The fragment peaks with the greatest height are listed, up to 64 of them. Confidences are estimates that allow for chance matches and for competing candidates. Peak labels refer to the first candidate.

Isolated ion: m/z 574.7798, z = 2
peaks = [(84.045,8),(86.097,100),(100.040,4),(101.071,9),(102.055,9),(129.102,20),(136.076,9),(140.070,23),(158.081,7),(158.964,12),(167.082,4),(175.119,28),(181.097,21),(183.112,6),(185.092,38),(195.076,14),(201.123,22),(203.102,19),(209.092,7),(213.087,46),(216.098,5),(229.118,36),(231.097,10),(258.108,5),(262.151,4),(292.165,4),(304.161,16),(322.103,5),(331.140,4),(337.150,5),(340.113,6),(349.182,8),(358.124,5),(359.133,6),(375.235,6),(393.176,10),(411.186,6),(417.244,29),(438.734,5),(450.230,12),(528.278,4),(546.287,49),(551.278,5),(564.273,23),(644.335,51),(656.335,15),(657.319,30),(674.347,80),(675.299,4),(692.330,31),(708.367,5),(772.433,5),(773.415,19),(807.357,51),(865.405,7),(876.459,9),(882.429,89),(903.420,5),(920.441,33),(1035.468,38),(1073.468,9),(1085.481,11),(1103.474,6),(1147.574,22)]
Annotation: 175.119 y1 | 262.151 y2 | 349.182 y3 | 450.230 y4 | 564.273 y5 | 692.330 y6 | 807.357 y7 | 920.441 y8 | 1035.468 y9 | 229.118 b2 | 675.299 y6-NH3 | 903.420 y8-NH3 | 201.123 a2 | 84.045 imm(Q-NH3) | 86.097 imm(L/I) | 101.071 imm(Q)
Ranked matches:
  IDLDQNTSSR: secure
Mods: none
Calculated monoisotopic mass: 1147.5469 Da
Precursor mass error: -1.6 ppm
Matched intensity: 35%
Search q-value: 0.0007
Precursor neutral mass: 1147.545 Da
Peptide ends: one end was not made by the enzyme
Residues whose order the peaks leave open: none

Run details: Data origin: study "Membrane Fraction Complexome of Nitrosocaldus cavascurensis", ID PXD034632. Sampled organism(s): Candidatus Nitrosocaldus cavascurensis. The sample: material: cell membrane fraction; medium: freshwater medium with 1 mM ammonium chloride and 1 mM pyruvate; setting: bioreactor batch culture at 68 °C, pH 7.0; extract: n-dodecyl-beta-D-maltoside solubilized membrane proteins, blue-native PAGE gel bands. Proteins were digested with trypsin. Instrument | Q Exactive HF. These are deconvoluted peaks, so an ion of higher charge, the precursor included, can appear at its 1+ m/z.